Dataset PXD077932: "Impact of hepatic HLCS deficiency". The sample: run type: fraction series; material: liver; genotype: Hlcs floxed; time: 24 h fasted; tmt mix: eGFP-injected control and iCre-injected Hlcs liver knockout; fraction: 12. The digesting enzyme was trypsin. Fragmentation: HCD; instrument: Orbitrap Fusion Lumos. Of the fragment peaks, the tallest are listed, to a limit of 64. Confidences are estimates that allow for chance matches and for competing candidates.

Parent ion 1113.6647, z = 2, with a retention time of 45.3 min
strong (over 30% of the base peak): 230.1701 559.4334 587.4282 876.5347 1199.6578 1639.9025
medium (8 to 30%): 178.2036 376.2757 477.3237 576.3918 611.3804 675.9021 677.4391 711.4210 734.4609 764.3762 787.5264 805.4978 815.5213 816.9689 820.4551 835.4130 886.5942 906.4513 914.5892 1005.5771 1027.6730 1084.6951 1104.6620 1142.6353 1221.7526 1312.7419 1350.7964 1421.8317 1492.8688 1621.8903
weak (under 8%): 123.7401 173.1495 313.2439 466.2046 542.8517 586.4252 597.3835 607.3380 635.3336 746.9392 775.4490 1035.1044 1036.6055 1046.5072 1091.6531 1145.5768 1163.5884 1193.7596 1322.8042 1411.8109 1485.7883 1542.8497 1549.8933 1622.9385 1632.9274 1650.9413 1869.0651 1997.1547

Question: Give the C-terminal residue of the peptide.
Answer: K = lysine.

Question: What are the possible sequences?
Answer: [+229.1629]-K[+229.1629]PMVLGHEAAGTVTK[+229.1629] (firm, 99%)

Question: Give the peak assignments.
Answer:
  587.43 b1
  230.17 cleaved tag
  1639.90 y14
  559.43 a1
  876.53 y7
  1199.66 y10
  914.59 b4
  815.52 b3
  477.32 y2
  376.28 y1
  734.46 y5
  1027.67 b5
  1005.58 y8
  1350.80 b8
  1084.70 b6
  1142.64 y9
  805.50 y6
  886.59 a4
  1312.74 y11
  1221.75 b7
  1421.83 b9
  1104.66 prec-H2O^2
  675.90 b8^2
  787.53 a3
  711.42 b9^2
  576.39 y3
  1621.89 y14-H2O
  677.44 y4
  816.97 b12-H2O^2
  1492.87 b10
  820.46 y14^2
  611.38 b7^2
  635.33 internal PMVLGH
  1411.81 y12
  746.94 b10^2
  1193.76 a7
  1322.80 a8
  1632.93 b12-H2O
  1650.94 b12
  775.45 b11^2
  1549.89 b11
  1622.94 a12
  1542.85 y13

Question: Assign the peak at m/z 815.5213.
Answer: Identity of m/z 815.5213: b3 - the first 3 residues (KPM), charge 1+.

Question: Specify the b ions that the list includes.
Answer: b1, b3, b4, b5, b6, b7, b8, b9, b10, b11 and b12.